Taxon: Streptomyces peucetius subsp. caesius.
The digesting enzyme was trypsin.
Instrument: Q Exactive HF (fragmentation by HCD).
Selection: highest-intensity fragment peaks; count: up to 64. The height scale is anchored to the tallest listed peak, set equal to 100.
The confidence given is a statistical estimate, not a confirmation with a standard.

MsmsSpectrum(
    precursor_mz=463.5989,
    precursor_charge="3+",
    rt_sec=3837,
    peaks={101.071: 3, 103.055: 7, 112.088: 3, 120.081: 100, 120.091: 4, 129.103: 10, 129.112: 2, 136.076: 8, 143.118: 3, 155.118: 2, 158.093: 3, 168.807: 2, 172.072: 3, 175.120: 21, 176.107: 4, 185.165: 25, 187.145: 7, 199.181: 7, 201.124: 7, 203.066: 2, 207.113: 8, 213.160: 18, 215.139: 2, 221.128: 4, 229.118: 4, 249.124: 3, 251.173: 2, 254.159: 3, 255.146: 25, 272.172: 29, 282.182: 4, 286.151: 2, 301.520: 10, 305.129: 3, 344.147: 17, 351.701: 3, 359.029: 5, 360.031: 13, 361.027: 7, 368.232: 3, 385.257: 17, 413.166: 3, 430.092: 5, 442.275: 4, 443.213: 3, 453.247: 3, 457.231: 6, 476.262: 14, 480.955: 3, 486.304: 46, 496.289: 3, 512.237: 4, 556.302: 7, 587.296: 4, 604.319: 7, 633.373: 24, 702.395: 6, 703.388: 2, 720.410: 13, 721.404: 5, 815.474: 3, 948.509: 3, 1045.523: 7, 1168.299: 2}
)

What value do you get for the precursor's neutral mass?
It is 1387.775 Da, since (m/z − 1.00728) × 3 gives that value.

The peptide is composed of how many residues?
Its length is 12 residues.

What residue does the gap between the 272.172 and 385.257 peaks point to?
Between the peaks lies a gap of 113.085, matching leucine or isoleucine (L/I), for which the residue mass is 113.084.

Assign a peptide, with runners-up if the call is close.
{"VLIDDLSFTLPR": "confident, 99%"}

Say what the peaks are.
112.088 = imm(R-NH3), 120.081 = imm(F), 129.112 = imm(R), 158.093 = y1-NH3, 175.120 = y1, 185.165 = a2, 187.145 = internal TL-CO, 201.124 = internal LS, 213.160 = b2, 215.139 = internal TL, 221.128 = internal FT-CO, 229.118 = internal ID, 249.124 = internal FT, 255.146 = y2-NH3, 272.172 = y2, 344.147 = internal IDD, 351.701 = y6-H2O++, 368.232 = y3-NH3, 385.257 = y3, 457.231 = internal LIDD, 486.304 = y4, 556.302 = b5, 633.373 = y5, 702.395 = y6-H2O, 720.410 = y6, 815.474 = y7-H2O, 948.509 = y8, 1045.523 = y9-H2O

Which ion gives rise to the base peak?
The peak at m/z 120.081 comes from imm(F), that is, the immonium ion of phenylalanine.

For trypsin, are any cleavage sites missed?
No missed cleavages.

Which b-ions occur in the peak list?
b2 and b5.